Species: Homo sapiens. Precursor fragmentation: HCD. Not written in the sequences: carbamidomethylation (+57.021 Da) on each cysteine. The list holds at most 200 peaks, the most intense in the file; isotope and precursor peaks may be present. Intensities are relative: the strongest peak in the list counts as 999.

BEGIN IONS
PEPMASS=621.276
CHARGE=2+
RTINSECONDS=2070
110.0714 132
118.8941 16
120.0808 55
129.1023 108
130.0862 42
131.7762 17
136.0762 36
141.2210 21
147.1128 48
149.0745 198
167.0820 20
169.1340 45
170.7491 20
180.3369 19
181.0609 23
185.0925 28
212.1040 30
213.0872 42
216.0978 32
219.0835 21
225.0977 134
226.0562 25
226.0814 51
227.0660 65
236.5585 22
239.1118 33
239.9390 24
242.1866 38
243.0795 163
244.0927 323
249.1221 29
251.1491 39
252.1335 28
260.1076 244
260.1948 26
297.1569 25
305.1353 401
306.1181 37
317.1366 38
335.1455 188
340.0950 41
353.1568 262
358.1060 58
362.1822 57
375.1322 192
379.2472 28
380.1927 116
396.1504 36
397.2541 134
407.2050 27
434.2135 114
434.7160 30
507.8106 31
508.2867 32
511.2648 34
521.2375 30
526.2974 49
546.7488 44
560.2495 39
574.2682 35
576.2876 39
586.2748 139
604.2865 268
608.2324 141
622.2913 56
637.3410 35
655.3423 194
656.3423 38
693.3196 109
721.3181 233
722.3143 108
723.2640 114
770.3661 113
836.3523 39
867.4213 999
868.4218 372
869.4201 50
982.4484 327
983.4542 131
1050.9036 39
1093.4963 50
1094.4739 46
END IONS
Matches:
  MQDPDEEHLK (confidence 0.99)
Formula: C51H80N14O20S
Monoisotopic mass: 1240.5394 Da
Bonds covered: 8 of 9
Observed mass: 1240.537 Da
Explained peaks: 867.42: y7; 868.42: y7 13C; 982.45: y8; 244.09: internal QD; 260.11: b2; 721.32: internal PDEEHL; 655.34: y5; 375.13: b3; 243.08: b2-NH3; 608.23: internal PDEEH; 397.25: y3; 110.07: H immonium; 983.45: y8 13C; 380.19: internal EHL; 434.21: y7++; 770.37: y6; 129.10: y1-H2O; 358.11: b3-NH3; 362.18: internal EHL-H2O; 869.42: y7 13C2; 526.30: y4; 147.11: y1; 546.75: y9-H2O++; 130.09: y1-NH3; 213.09: internal DP; 251.15: internal HL; 242.19: y2-H2O; 656.34: y5 13C; 396.15: internal EEH; 508.29: y4-H2O; 216.10: internal QD-CO; 434.72: y7++ 13C; 379.25: y3-H2O; 185.09: internal DP-CO; 260.19: y2